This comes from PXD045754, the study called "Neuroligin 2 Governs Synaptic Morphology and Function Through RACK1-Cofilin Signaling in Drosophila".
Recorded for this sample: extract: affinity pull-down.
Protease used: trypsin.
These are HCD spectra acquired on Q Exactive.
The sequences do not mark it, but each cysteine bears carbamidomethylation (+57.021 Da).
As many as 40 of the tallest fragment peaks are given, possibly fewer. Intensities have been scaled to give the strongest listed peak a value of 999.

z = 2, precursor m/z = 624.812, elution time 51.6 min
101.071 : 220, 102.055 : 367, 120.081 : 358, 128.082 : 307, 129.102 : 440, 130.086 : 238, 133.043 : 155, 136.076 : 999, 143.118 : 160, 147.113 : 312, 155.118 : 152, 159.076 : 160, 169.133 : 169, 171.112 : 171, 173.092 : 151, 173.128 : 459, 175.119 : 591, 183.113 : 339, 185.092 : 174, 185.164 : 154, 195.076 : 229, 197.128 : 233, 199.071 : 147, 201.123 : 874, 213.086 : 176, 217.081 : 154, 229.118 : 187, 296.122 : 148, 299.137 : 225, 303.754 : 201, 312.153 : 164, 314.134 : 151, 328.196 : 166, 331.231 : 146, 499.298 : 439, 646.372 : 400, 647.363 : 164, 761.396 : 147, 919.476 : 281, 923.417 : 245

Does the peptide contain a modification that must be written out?
No, there is none to report.

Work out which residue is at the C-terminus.
Arginine [R].

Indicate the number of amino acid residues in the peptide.
12 amino acid residues.

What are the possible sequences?
EVTGTDFPVAGR - 0.99

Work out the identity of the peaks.
m/z 102.055: a1
m/z 120.081: Imm-F
m/z 175.119: y1
m/z 201.123: a2
m/z 229.118: b2
m/z 312.153: b3-H2O
m/z 499.298: y5
m/z 646.372: y6
m/z 761.396: y7

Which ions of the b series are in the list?
b2.

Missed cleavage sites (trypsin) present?
No missed sites.

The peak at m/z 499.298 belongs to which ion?
The ion at m/z 499.298 is y5, corresponding to the last 5 residues (PVAGR), charge 1+.